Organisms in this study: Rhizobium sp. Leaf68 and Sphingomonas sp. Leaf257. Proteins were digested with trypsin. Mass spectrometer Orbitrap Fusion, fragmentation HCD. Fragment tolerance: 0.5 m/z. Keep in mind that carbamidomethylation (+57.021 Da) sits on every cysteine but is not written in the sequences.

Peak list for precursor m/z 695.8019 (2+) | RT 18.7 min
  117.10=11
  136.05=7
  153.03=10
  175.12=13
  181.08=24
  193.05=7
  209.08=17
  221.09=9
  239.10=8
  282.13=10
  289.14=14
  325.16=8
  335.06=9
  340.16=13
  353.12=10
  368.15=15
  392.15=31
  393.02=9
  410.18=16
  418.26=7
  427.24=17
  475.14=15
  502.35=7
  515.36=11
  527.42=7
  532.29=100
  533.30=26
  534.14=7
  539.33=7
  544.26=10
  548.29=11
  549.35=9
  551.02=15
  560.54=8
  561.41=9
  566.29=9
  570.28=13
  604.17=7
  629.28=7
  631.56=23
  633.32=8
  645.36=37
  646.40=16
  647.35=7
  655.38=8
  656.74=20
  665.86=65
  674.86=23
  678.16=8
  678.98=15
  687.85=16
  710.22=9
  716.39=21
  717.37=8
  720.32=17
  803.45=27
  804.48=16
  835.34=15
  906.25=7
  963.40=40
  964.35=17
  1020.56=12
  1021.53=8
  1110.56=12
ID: EPGSGCSAIGGENR
Confidence: confident
Mods: only the fixed ones
Formula: C53H87N19O23S
Theoretical neutral mass: 1389.5943 Da
Mass error: -3.6 ppm
Intensity explained: 46%
Precursor neutral mass: 1389.589 Da
Order taken from the database: P2-S4
Annotated peaks:
  117.10=11 "none"
  136.05=7 "none"
  153.03=10 "none"
  175.12=13 "y1+"
  181.08=24 "none"
  193.05=7 "none"
  209.08=17 "b2-H2O+"
  221.09=9 "none"
  239.10=8 "none"
  282.13=10 "none"
  289.14=14 "y2+"
  325.16=8 "none"
  335.06=9 "none"
  340.16=13 "none"
  353.12=10 "b4-H2O+"
  368.15=15 "none"
  392.15=31 "none"
  393.02=9 "none"
  410.18=16 "b5-H2O+"
  418.26=7 "y3+"
  427.24=17 "none"
  475.14=15 "y4+"
  502.35=7 "none"
  515.36=11 "none"
  527.42=7 "none"
  532.29=100 "y5+"
  533.30=26 "y5+ iso1"
  534.14=7 "none"
  539.33=7 "none"
  544.26=10 "none"
  548.29=11 "none"
  549.35=9 "none"
  551.02=15 "none"
  560.54=8 "none"
  561.41=9 "none"
  566.29=9 "none"
  570.28=13 "b6-H2O+"
  604.17=7 "none"
  629.28=7 "none"
  631.56=23 "y13++"
  633.32=8 "none"
  645.36=37 "y6+"
  646.40=16 "y6+ iso1"
  647.35=7 "none"
  655.38=8 "none"
  656.74=20 "none"
  665.86=65 "none"
  674.86=23 "none"
  678.16=8 "none"
  678.98=15 "none"
  687.85=16 "none"
  710.22=9 "none"
  716.39=21 "y7+"
  717.37=8 "y7+ iso1"
  720.32=17 "none"
  803.45=27 "y8+"
  804.48=16 "y8+ iso1"
  835.34=15 "none"
  906.25=7 "none"
  963.40=40 "y9+"
  964.35=17 "y9+ iso1"
  1020.56=12 "y10+"
  1021.53=8 "y10+ iso1"
  1110.56=12 "none"